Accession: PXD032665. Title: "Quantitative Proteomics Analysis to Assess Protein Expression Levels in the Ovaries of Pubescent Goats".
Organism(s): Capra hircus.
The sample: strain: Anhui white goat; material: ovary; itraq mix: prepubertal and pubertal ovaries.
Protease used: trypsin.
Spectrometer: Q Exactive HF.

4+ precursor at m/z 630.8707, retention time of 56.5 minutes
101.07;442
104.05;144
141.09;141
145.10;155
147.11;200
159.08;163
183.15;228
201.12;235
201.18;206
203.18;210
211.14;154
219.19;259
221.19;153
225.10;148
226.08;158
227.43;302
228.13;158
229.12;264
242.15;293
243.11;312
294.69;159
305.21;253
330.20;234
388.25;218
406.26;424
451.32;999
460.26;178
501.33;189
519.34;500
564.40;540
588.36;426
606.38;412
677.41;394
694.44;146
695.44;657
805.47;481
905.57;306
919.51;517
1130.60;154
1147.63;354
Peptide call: [+304.2054]-TISAQNIDILQNPLMIK[+304.2054] [99%]
PTMs: an iTRAQ 8-plex tag on the N-terminus and an iTRAQ 8-plex tag on K17
Chemical formula: C98[13C]14H194N28[15N]2O32S
Calculated monoisotopic mass: 2519.4607 Da
Error: -2.8 ppm
Share of listed intensity explained: 76%
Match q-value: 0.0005
Observed mass: 2519.454 Da
Stretches of unproven order: I7-D8, I9-N12, P13-L14
Peak annotations:
101.07;442 "Imm-Q"
104.05;144 "Imm-M"
141.09;141 "?"
145.10;155 "?"
147.11;200 "?"
159.08;163 "int SA"
183.15;228 "int PL-CO"
201.12;235 "int IS"
201.18;206 "?"
203.18;210 "?"
211.14;154 "int PL"
219.19;259 "?"
221.19;153 "?"
225.10;148 "?"
226.08;158 "?"
227.43;302 "?"
228.13;158 "int NI"
229.12;264 "int ID"
242.15;293 "int LQ"
243.11;312 "int QN"
294.69;159 "?"
305.21;253 "cleaved tag"
330.20;234 "?"
388.25;218 "?"
406.26;424 "b(1)"
451.32;999 "y(1)"
460.26;178 "?"
501.33;189 "b(2)-H2O"
519.34;500 "b(2)"
564.40;540 "y(2)"
588.36;426 "b(3)-H2O"
606.38;412 "b(3)"
677.41;394 "b(4)"
694.44;146 "?"
695.44;657 "y(3)"
805.47;481 "b(5)"
905.57;306 "y(5)"
919.51;517 "b(6)"
1130.60;154 "b(8)-NH3"
1147.63;354 "b(8)"